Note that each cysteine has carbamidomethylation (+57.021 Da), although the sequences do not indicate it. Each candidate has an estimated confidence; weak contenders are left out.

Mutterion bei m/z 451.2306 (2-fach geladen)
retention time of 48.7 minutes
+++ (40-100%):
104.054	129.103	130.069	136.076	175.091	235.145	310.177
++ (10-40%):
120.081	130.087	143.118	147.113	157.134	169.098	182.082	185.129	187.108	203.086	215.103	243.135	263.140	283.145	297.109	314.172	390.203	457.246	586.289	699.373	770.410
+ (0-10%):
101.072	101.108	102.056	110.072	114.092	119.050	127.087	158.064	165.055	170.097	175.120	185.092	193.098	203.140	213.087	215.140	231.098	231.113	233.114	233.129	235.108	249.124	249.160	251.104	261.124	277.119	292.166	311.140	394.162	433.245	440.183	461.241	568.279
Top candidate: MALEFYK
Probability correct: 99%
Alternatives: n/a
Modifications: none
Backbone bonds with an ion: 6 of 6
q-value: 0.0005
Source protein: Sushi domain-containing protein (LOC106783161, F6YWC0)
Protein positions: 175-181
Measured neutral mass: 900.447 Da
Order not shown by the fragments: none
Assigned peaks: 101.108 K immonium; 102.056 E immonium; 104.054 M immonium; 120.081 F immonium; 129.103 y1-18; 130.087 y1-17; 136.076 Y immonium; 147.113 y1; 157.134 internal-AL-28; 175.091 a2; 185.129 internal-AL; 203.086 b2; 215.140 internal-LE-28; 243.135 internal-LE; 249.124 internal-EF-28; 277.119 internal-EF; 283.145 internal-FY-28; 292.166 y2-18; 310.177 y2; 311.140 internal-FY; 314.172 internal-ALE; 390.203 internal-LEF; 440.183 internal-EFY; 457.246 y3; 461.241 internal-ALEF; 568.279 y4-18; 586.289 y4; 699.373 y5; 770.410 y6

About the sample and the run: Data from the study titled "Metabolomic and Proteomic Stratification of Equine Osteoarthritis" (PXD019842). Sample: Equus caballus. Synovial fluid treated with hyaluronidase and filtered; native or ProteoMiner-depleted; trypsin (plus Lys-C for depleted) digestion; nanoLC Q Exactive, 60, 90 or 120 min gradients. Experimental condition: material: synovial fluid; extract: ProteoMiner depleted. Digestion enzyme: trypsin. The mass spectrometer was Q Exactive.